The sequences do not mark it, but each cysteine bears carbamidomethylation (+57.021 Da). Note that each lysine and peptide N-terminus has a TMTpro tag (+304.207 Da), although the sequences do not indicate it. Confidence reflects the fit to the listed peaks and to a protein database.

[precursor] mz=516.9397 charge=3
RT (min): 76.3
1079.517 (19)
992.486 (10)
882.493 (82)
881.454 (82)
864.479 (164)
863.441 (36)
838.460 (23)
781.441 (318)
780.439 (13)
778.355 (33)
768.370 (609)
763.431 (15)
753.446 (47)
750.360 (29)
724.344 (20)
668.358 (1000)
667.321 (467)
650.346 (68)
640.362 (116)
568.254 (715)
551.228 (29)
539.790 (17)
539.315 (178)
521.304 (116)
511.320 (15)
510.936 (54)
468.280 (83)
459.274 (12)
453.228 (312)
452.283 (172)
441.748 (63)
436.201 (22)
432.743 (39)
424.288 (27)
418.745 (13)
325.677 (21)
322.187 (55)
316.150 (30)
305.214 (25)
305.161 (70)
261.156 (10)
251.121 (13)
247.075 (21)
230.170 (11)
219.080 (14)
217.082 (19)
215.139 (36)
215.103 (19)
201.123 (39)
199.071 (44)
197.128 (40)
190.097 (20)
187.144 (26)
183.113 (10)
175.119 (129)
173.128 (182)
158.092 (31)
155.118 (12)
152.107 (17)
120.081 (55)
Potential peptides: {"FSELTVDMFR": "very strong, 99%"}
Modifications: only the fixed ones
Precursor mass error: -0.4 ppm
Intensity explained: 93%
From protein: Protein SCAI (Scai, Q8C8N2)
Taxon: Mus musculus
Stretches of unproven order: none
Fragment annotation: 668.36: b3 | 568.25: y4 | 768.37: y6 | 667.32: y5 | 781.44: b4 | 453.23: y3 | 173.13: int. TV-CO | 539.32: b2 | 452.28: b1 | 864.48: b5-H2O | 175.12: y1 | 640.36: a3 | 521.30: b2-H2O | 882.49: b5 | 881.45: y7 | 305.16: y2-NH3 | 650.35: b3-H2O | 120.08: immonium F | 322.19: y2 | 510.94: precursor-H2O+++ | 753.45: a4 | 199.07: int. SE-H2O | 197.13: int. LT-H2O | 201.12: int. TV | 215.14: int. LT | 863.44: y7-H2O | 158.09: y1-NH3 | 316.15: int. TVD | 551.23: y4-NH3 | 750.36: y6-H2O | 424.29: a1 | 187.14: int. LT-CO | 305.21: cleaved tag | 436.20: y3-NH3 | 247.08: int. DM | 215.10: int. VD | 1079.52: y9-H2O | 217.08: int. SE | 511.32: a2 | 763.43: b4-H2O | 219.08: int. DM-CO | 183.11: int. TV-H2O | 992.49: y8-H2O

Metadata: Source organism: Mus musculus. Recorded for this sample: extract: streptavidin-enriched biotinylated proteins; fraction: fraction 8. The digest was prepared with trypsin. Fragmentation = HCD.